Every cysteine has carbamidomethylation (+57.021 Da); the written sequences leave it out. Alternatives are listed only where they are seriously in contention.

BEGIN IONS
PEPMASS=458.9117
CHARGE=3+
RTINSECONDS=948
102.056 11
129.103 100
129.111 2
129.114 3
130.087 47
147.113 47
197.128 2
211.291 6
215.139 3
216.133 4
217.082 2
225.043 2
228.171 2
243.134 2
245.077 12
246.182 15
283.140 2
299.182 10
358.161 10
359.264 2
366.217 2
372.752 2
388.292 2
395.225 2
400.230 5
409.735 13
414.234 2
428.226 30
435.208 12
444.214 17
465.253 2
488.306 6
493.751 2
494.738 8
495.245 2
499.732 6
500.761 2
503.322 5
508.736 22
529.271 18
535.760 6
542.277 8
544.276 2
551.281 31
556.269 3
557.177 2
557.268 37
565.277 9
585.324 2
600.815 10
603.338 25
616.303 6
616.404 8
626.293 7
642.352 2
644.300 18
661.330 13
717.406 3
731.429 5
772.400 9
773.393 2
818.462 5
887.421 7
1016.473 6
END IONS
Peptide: RAAEESKDEIVK
P(correct): 99%
Modifications: none
Calculated monoisotopic mass: 1373.7151 Da
Precursor mass error: -1.3 ppm
Intensity explained: 83%
Cleavages seen: 9 of 11
From protein: Cell division protein FtsZ (ftsZ, Q182X9)
Species: Clostridioides difficile
Ion assignments:
- 147.113: y1 +K
- 246.182: y2 +V
- 359.264: y3 +I
- 488.306: y4 +E
- 603.338: y5 +D
- 731.429: y6 +K
- 366.217: y6++
- 818.462: y7 +S
- 409.735: y7++
- 299.182: b3 +RAA
- 428.226: b4 +E
- 557.268: b5 +E
- 644.300: b6 +S
- 772.400: b7 +K
- 887.421: b8 +D
- 444.214: b8++
- 1016.473: b9 +E
- 508.736: b9++
- 565.277: b10++ +I
- 129.103: y1-H2O
- 130.087: y1-NH3
- 228.171: y2-H2O
- 585.324: y5-H2O
- 465.253: y8-H2O++
- 600.815: y11-H2O++
- 626.293: b6-H2O
- 435.208: b8-H2O++
- 499.732: b9-H2O++
- 556.269: b10-H2O++
- 129.114: a1
- 400.230: a4
- 529.271: a5
- 616.303: a6
- 215.139: EI-CO internal
- 216.133: SK internal
- 217.082: ES internal
- 243.134: EI internal
- 245.077: DE internal
- 358.161: DEI internal
- 102.056: imm. E
Further peaks fit a co-eluting peptide: GDKIDLKK/2 at m/z 458.78, with y3 388.292, b4 414.234, y4 503.322, y5 616.404

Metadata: This sample is of Clostridioides difficile 630 origin. The enzyme used for digestion was trypsin. For these measurements the instrument was Q Exactive HF and fragmentation was done by HCD.